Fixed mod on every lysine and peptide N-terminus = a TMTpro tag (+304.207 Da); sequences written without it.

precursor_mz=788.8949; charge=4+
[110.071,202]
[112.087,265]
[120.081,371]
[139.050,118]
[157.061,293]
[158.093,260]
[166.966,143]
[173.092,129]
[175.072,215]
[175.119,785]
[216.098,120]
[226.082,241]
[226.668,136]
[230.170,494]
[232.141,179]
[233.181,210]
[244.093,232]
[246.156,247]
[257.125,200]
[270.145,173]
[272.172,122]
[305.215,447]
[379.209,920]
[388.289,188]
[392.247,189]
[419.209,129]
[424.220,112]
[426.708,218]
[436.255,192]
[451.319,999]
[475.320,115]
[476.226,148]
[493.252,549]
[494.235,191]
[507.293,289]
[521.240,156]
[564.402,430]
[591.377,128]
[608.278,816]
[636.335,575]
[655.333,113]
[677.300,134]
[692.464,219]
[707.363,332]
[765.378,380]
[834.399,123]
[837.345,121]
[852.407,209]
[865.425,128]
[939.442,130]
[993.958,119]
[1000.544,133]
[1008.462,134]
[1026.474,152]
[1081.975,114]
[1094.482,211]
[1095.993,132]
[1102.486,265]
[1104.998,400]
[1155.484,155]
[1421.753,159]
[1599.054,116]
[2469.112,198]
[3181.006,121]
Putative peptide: MAEESSSSSSSSSPTAATSQQQQLK
Chance of being right: 0.90
Mods: only the fixed ones | Precursor neutral mass: 3151.550 Da
Fragment assignments: PTA internal (270.145); whole tag (305.215); b1 (436.255); y1 (451.319); b2 (507.293); y2 (564.402); b3 (636.335); y3 (692.464); b4 (765.378); b5-H2O (834.399); b5 (852.407); b6 (939.442); b7-H2O (1008.462); b7 (1026.474)

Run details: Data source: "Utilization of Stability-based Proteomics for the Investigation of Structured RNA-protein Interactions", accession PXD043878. Origin (species): Homo sapiens. Recorded for this sample: strain: LNCaP; material: nuclear lysate. Peptides were generated by digestion with trypsin. Acquisition: HCD on Orbitrap Exploris 480.